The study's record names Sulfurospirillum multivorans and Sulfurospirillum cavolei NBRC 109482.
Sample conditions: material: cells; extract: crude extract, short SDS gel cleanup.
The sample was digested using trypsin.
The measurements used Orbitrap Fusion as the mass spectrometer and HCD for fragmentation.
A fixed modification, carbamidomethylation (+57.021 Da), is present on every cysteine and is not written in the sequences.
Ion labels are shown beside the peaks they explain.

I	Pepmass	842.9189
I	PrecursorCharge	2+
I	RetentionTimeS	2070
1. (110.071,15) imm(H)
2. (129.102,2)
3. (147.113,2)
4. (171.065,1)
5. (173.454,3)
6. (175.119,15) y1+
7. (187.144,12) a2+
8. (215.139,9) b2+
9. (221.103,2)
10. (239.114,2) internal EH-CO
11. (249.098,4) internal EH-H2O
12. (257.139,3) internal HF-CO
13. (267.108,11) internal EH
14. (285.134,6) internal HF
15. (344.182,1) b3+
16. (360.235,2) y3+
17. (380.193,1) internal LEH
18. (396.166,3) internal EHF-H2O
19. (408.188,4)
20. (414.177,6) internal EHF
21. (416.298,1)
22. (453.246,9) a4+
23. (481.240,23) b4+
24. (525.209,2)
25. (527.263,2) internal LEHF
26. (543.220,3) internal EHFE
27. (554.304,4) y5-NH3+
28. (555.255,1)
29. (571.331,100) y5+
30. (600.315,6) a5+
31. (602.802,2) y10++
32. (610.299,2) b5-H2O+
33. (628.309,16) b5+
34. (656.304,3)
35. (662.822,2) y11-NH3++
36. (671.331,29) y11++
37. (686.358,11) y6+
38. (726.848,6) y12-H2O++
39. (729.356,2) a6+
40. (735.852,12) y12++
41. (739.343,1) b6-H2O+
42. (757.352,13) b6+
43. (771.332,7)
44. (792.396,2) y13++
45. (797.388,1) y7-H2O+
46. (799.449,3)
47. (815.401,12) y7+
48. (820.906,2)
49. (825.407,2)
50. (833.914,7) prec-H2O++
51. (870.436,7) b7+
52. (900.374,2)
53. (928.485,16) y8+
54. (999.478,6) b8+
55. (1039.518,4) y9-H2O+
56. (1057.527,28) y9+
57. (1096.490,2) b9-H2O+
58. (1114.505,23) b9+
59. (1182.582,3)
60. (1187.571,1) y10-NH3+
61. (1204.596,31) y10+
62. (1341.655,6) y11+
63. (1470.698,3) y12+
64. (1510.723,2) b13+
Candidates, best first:
- TLEHFELEDPNGKR (confidence 0.99)
Elemental formula: C73H113N21O25
Bonds covered: 11 of 13
From protein: Peroxiredoxin-like protein (SMUL_1923, A0AA86DYF0)
Protein positions: 14-27
Protein's organism: Sulfurospirillum multivorans
Neutral mass: 1683.823 Da
Stretches of unproven order: P10-N11, G12-K13